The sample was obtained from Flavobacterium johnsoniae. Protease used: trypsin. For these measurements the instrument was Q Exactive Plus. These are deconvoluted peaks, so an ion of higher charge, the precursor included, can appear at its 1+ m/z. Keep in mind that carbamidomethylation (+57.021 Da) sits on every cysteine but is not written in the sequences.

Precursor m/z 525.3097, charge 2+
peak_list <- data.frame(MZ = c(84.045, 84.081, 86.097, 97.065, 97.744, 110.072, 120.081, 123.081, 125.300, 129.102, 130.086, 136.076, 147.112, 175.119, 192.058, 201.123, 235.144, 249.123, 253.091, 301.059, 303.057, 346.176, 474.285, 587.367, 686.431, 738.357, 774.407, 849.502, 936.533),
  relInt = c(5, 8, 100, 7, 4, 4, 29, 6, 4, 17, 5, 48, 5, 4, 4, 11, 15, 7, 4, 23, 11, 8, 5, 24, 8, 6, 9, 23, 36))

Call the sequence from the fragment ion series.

Precursor (2+) at m/z 525.3097: neutral mass 1048.605 Da.

Here is the y series, read from the C-terminus and starting from water plus a proton (19.018):
y1 175.119: +156.101 = R
y3 474.285: +299.166 = a gap consistent with L/I + W
y4 587.367: +113.082 = L/I
y5 686.431: +99.064 = V
y6 849.502: +163.071 = Y
y7 936.533: +87.031 = S
Delta (MH+ - last y): 113.08 = L/I

Together the steps give LSYVL<gap 299.166>R, with each open stretch written as its mass. Each L may be isoleucine.

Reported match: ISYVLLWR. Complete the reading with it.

LW weighs 299.163, for the gap of 299.166.
Total: 1048.607 Da calculated, 1048.605 Da from the precursor.

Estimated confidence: secure, 99%
Peaks accounted for: {"175.119": "y1", "474.285": "y3", "587.367": "y4", "686.431": "y5", "849.502": "y6", "936.533": "y7", "201.123": "b2", "346.176": "b3-18", "86.097": "imm(L/I)", "136.076": "imm(Y)"}